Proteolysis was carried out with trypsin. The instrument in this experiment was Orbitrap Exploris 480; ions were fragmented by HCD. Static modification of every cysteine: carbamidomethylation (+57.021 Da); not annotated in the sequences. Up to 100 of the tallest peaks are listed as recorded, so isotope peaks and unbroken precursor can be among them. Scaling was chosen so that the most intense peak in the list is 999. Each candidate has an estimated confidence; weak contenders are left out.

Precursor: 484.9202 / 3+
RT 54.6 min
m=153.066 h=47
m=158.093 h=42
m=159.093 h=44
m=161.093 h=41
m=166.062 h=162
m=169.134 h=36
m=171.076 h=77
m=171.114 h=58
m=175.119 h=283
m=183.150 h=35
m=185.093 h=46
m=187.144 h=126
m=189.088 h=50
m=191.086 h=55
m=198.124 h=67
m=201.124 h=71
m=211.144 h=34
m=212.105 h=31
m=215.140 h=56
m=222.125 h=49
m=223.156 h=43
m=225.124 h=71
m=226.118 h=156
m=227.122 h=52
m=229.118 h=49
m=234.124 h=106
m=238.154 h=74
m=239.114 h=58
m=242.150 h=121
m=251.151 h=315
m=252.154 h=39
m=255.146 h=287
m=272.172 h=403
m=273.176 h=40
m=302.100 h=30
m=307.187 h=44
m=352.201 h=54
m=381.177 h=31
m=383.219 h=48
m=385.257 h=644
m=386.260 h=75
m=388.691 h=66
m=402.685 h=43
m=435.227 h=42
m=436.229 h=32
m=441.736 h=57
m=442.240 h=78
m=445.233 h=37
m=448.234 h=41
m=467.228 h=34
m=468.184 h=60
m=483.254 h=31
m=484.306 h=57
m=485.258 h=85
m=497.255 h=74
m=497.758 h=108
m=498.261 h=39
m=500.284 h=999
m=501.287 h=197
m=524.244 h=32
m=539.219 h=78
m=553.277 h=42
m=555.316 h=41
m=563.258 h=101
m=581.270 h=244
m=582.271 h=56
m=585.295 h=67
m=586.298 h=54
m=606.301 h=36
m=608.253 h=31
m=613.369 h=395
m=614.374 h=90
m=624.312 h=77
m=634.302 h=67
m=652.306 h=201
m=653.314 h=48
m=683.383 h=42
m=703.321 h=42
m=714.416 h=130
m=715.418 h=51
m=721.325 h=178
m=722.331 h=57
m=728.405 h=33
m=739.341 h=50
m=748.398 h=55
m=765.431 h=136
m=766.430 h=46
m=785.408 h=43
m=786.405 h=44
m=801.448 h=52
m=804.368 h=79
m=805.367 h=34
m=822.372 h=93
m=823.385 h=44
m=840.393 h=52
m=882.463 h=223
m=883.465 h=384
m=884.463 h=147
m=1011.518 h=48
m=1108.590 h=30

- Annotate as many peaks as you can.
  y1 +R 175.119
y2 +P 272.172
y3 +I 385.257
y4 +D 500.284
y5 +L 613.369
y5 2+ 307.187
y6 +T 714.416
y7 +S 801.448
b2 +IH 251.151
b3 +T 352.201
b4 +D 467.228
b5 +G 524.244
b6 +G 581.270
b7 +A 652.306
b8 +S 739.341
b9 +T 840.393
y1-NH3 158.093
y2-NH3 255.146
y4-NH3 483.254
b6-H2O 563.258
b7-H2O 634.302
b8-H2O 721.325
b9-H2O 822.372
a2 223.156
a6 553.277
a7 624.312
int ST-CO 161.093
int ST-H2O 171.076
int IP-CO 183.150
int TL-CO 187.144
int ST 189.088
int LD-CO 201.124
int IP 211.144
int TL 215.140
int LD 229.118
int HT 239.114
b2 iso1 252.154
y2 iso1 273.176
y3 iso1 386.260
y4 iso1 501.287
b6 iso1 582.271
y5 iso1 614.374
b7 iso1 653.314
y6 iso1 715.418
b8-H2O iso1 722.331

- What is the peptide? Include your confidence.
  IHTDGGASTLDIPR [99%]
Likely co-fragmented peptide: LQTPQPSLHCIR, charge 3, m/z 483.93; its peaks: b2 242.150, y3 448.234, y4 585.295, y6 785.408, y7 882.463